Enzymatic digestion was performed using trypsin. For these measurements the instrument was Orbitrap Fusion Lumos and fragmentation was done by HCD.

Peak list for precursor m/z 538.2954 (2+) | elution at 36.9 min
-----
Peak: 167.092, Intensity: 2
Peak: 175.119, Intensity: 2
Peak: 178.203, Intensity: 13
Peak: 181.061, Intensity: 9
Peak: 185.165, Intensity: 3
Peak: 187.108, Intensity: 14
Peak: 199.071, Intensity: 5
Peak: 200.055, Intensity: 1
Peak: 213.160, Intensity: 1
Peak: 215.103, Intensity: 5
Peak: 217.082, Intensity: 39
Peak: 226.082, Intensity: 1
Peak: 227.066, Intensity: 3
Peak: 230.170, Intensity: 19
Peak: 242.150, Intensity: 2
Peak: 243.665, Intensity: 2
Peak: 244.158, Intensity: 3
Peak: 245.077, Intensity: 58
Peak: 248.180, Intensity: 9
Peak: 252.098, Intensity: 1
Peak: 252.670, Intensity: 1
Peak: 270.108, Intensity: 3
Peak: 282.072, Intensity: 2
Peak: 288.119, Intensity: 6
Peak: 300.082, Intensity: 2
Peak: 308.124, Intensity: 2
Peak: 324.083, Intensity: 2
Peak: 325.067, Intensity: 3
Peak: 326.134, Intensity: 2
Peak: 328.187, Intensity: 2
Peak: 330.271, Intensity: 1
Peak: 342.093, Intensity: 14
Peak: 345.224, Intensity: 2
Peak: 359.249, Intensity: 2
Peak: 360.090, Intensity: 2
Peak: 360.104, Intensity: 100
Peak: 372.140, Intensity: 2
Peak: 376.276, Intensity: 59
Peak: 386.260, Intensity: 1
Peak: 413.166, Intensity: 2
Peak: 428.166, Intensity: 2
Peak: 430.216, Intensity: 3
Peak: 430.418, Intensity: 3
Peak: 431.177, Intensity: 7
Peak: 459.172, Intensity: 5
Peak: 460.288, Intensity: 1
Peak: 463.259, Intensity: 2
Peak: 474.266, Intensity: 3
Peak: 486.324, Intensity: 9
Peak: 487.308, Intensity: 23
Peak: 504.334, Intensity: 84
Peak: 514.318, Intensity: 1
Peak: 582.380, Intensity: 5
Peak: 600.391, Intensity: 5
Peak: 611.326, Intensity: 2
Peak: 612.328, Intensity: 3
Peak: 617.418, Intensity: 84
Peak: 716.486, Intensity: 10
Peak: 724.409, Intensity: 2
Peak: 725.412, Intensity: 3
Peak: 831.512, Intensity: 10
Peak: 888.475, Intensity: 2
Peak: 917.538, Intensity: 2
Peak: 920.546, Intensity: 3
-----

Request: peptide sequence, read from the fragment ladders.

The 2+ precursor at m/z 538.2954 corresponds to a neutral mass of 1074.576 Da.

Here is the y series, read from the C-terminus and starting from water plus a proton (19.018):
y1 376.276: +357.258 = K(+229.16)
y2 504.334: +128.058 = Q
y3 617.418: +113.084 = L/I
y4 716.486: +99.068 = V
y5 831.512: +115.026 = D
Remainder from the last y ion to MH+: 244.07 = a gap that may be D + E, or M(+15.99) + P (this step gives no order)

b series, read from the N-terminus, starting from a proton (1.007):
b2 245.077: +244.070 = a gap that may be D + E, or M(+15.99) + P (this step gives no order)
b3 360.104: +115.027 = D
b4 459.172: +99.068 = V
Gap from the last b ion to MH+ - H2O: 598.40 = residues left unassigned

From these steps alone: <244.070>DVLQK(tmt). Leu and Ile weigh the same, so both are written L.

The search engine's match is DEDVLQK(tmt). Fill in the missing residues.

244.070 = DE (calculated 244.070)
Total: 1074.576 Da calculated, 1074.576 Da from the precursor.

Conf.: 98%
Fragment annotation: 185.165 is int. VL-CO | 187.108 is int. DV-CO | 213.160 is int. VL | 215.103 is int. DV | 217.082 is a2 | 227.066 is b2-H2O | 230.170 is intact tag | 242.150 is int. LQ | 245.077 is b2 | 328.187 is int. DVL | 342.093 is b3-H2O | 359.249 is y1-NH3 | 360.104 is b3 | 376.276 is y1 | 431.177 is a4 | 459.172 is b4 | 486.324 is y2-H2O | 487.308 is y2-NH3 | 504.334 is y2 | 600.391 is y3-NH3 | 617.418 is y3 | 716.486 is y4 | 831.512 is y5